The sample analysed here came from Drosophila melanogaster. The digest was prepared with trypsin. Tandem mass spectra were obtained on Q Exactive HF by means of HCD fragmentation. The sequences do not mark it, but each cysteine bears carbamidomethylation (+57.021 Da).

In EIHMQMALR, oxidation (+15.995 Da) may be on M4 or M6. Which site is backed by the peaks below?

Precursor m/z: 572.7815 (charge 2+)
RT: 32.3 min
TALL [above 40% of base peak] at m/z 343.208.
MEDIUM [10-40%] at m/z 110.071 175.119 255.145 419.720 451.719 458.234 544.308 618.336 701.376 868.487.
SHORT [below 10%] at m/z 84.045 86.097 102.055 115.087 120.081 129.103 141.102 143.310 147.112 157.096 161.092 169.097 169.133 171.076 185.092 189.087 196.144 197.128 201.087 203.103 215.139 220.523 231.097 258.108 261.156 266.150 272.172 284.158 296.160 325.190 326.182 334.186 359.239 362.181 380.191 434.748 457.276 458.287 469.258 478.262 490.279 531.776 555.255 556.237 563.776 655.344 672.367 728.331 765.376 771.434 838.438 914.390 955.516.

M4 is the modified position, so the peptide reads EIHM[Oxidation]QMALR. The signal assigned to y4 at 490.279 and y5 at 618.336 is compatible with M4 and not with M6.

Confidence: confident, 99%
Ion assignments: 84.045 imm E-18, 86.097 imm L/I, 102.055 a1, 110.071 imm H, 175.119 y1, 215.139 a2, 359.239 y3, 362.181 b3-18, 380.191 b3, 419.720 y7-64(2+), 451.719 y7(2+), 490.279 y4, 563.776 parent-18(2+), 618.336 y5, 701.376 y6-64, 765.376 y6, 838.438 y7-64
Probably co-isolated: TSSPVQSPVNK [z=2] - 147.112 y1, 189.087 b2, 261.156 y2, 457.276 y4, 544.308 y5, 672.367 y6, 771.434 y7, 868.487 y8, 955.516 y9